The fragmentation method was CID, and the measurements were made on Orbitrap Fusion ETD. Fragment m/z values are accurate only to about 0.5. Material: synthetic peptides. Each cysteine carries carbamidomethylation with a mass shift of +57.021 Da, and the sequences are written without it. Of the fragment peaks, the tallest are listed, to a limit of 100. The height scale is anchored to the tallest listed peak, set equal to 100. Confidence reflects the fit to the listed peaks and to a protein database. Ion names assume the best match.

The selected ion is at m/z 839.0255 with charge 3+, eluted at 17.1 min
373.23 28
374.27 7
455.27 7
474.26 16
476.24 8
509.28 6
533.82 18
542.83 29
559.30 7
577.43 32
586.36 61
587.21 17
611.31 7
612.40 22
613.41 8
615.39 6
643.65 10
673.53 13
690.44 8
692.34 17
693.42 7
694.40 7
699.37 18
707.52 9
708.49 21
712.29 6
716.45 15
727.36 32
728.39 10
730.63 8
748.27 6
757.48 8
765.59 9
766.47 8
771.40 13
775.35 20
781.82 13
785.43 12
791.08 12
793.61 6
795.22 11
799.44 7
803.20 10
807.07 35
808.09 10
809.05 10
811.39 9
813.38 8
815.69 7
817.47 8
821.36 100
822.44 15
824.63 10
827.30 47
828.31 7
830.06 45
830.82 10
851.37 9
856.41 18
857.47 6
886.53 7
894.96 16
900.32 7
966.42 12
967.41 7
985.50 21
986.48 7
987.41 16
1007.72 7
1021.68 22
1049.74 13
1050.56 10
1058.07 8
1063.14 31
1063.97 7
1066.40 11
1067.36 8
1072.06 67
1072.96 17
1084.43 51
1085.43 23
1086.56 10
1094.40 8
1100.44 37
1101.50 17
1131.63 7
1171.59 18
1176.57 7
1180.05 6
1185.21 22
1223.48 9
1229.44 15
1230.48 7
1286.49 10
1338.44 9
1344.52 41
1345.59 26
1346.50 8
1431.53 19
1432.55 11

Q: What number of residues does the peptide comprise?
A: It has 22 residues.

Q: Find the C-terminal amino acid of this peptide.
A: K = lysine.

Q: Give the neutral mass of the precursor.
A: Multiplying (m/z − 1.00728) by 3 gives a neutral mass of 2514.055 Da.

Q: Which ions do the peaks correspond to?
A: 373.23 [y(3)] | 374.27 [y(3) isotope] | 474.26 [y(4)] | 542.83 [y(9)++] | 586.36 [y(10)++] | 611.31 [y(5)] | 612.40 [b(6)] | 613.41 [b(6) isotope] | 615.39 [b(11)++] | 643.65 [y(11)++] | 699.37 [a(7) or y(12)-H2O++] | 708.49 [y(12)++] | 716.45 [b(13)++] | 727.36 [b(7)] | 728.39 [b(7) isotope] | 771.40 [y(6)] | 799.44 [b(15)-H2O++] | 821.36 [y(14)-H2O++] | 830.06 [y(14)++] | 856.41 [b(8)] | 857.47 [b(8) isotope] | 894.96 [y(15)++] | 900.32 [y(7)] | 985.50 [b(9)] | 986.48 [b(9) isotope] | 987.41 [y(8)] | 1021.68 [b(18)++] | 1063.14 [b(19)-H2O++] | 1072.06 [b(19)++] | 1084.43 [y(9)] | 1085.43 [y(9) isotope] | 1100.44 [b(10)] | 1101.50 [b(10) isotope] | 1131.63 [y(20)++] | 1171.59 [y(10)] | 1180.05 [y(21)++] | 1185.21 [b(21)++] | 1229.44 [b(11)] | 1230.48 [b(11) isotope] | 1286.49 [y(11)] | 1344.52 [b(12)] | 1345.59 [b(12) isotope] | 1431.53 [b(13)] | 1432.55 [b(13) isotope]

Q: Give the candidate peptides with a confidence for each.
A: RPSTAVDEEDEDSPSECHTPEK, 99%

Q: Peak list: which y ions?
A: y3, y4, y5, y6, y7, y8, y9, y10, y11, y12, y14, y15, y20 and y21.

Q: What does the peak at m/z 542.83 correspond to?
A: That peak, m/z 542.83, is y(9)++: the last 9 residues (PSECHTPEK), charge 2+.

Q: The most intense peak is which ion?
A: The ion y(14)-H2O++ accounts for m/z 821.36: the last 14 residues (EDEDSPSECHTPEK), charge 2+ after loss of water.